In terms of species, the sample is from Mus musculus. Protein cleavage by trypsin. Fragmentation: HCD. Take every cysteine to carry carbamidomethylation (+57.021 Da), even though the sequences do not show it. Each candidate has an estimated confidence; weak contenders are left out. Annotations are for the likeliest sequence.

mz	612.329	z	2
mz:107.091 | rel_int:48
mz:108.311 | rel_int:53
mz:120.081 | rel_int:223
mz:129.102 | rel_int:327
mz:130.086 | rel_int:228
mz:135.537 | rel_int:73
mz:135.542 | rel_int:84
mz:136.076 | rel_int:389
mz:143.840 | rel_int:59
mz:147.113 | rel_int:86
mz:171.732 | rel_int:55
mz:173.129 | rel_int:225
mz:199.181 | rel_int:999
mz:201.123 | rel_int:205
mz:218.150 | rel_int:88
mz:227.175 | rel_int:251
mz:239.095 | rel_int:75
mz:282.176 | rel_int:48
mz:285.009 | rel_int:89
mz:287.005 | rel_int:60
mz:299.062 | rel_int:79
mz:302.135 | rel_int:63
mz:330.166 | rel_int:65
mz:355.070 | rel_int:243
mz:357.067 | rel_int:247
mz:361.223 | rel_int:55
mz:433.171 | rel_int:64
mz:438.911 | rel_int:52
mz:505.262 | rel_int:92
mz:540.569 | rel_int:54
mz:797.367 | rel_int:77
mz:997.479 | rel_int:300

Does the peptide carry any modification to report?
None to report.

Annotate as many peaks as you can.
  147.113 y1
  218.150 y2
  505.262 y5
  797.367 y7
  997.479 y9
  227.175 b2
  129.102 y1-H2O
  130.086 y1-NH3
  201.123 y2-NH3
  330.166 y3-NH3
  199.181 a2
  302.135 internal TEA
  136.076 immonium Y

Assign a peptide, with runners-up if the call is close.
LISLEYGTEAK - almost certain, 99%